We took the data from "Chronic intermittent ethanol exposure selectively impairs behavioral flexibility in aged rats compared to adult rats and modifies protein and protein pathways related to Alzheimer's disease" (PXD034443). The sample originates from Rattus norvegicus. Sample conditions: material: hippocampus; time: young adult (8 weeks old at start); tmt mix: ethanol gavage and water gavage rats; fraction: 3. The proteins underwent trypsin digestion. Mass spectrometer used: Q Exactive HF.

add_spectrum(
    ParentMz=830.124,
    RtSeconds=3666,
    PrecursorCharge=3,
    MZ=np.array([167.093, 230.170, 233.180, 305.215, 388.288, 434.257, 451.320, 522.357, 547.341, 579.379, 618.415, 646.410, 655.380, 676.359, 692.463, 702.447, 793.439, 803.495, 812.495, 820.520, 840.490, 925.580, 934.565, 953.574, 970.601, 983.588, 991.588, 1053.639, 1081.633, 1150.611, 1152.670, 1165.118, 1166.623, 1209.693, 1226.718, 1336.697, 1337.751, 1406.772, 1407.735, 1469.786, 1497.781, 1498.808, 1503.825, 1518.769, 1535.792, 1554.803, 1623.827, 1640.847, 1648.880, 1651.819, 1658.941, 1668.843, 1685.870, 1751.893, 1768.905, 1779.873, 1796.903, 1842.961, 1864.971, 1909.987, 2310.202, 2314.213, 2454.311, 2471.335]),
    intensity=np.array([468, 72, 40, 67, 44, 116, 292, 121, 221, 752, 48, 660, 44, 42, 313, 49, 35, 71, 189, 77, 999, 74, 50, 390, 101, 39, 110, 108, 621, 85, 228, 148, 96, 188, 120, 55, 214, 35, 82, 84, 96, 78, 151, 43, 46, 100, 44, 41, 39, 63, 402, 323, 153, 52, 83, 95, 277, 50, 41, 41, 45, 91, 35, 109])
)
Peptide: [TMTpro]-EIVH[Carbamidomethyl]IQAGQC[Carbamidomethyl]GNQIGAK[TMTpro]
ID confidence: uncertain
Other possibilities: [TMTpro]-EIVH[Carbamidomethyl]LQAGQC[Carbamidomethyl]GNQIGAK[TMTpro] [uncertain]
The I/L forms fit the peaks equally well.
Observed mass: 2487.350 Da
Fragment ions (top candidate): 451.320 [y1] | 522.357 [y2] | 579.379 [y3] | 692.463 [y4] | 820.520 [y5] | 934.565 [y6] | 991.588 [y7] | 1336.697 [y10] | 1407.735 [y11] | 1535.792 [y12] | 1648.880 [y13] | 1842.961 [y14] | 434.257 [b1] | 547.341 [b2] | 646.410 [b3] | 840.490 [b4] | 953.574 [b5] | 1081.633 [b6] | 1152.670 [b7] | 1209.693 [b8] | 1337.751 [b9] | 1497.781 [b10] | 1554.803 [b11] | 1668.843 [b12] | 1796.903 [b13] | 1909.987 [b14] | 803.495 [y5-17] | 1518.769 [y12-17] | 1651.819 [b12-17] | 1779.873 [b13-17] | 618.415 [a3] | 812.495 [a4] | 925.580 [a5] | 1053.639 [a6] | 1469.786 [a10] | 1640.847 [a12] | 1768.905 [a13] | 305.215 [intact tag]